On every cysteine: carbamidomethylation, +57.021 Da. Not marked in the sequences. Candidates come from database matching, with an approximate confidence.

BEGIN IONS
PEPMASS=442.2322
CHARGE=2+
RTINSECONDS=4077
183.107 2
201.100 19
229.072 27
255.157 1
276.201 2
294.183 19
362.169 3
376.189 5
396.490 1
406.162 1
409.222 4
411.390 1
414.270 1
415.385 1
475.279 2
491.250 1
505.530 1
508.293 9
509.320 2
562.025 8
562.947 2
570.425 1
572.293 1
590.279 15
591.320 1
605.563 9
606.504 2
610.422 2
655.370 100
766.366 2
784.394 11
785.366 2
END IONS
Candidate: VEFVDFK [99%]
Modifications: none; Formula: C43H62N8O12; Monoisotopic mass: 882.4487 Da; Error: +1.3 ppm; Bond coverage: 5 of 6; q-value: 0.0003; Organism: Mesomycoplasma hyopneumoniae; Neutral mass: 882.450 Da
Peaks accounted for: {"y5": 655.370, "y2": 294.183, "b5": 590.279, "y6": 784.394, "y4": 508.293, "b3": 376.189, "y3": 409.222, "internal-FVD": 362.169, "y6-H2O": 766.366, "y4-NH3": 491.250, "b5-H2O": 572.293}

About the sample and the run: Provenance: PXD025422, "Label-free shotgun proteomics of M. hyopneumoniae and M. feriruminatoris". The study's record names Mesomycoplasma hyopneumoniae 232 and Mycoplasma feriruminatoris. Sample details: strain: 232; material: cells; medium: Hayflick medium without glucose with 0.5% sodium pyruvate; time: 48 h growth. Digestion protease: trypsin. Instrument and fragmentation method: LTQ Orbitrap Velos, CID.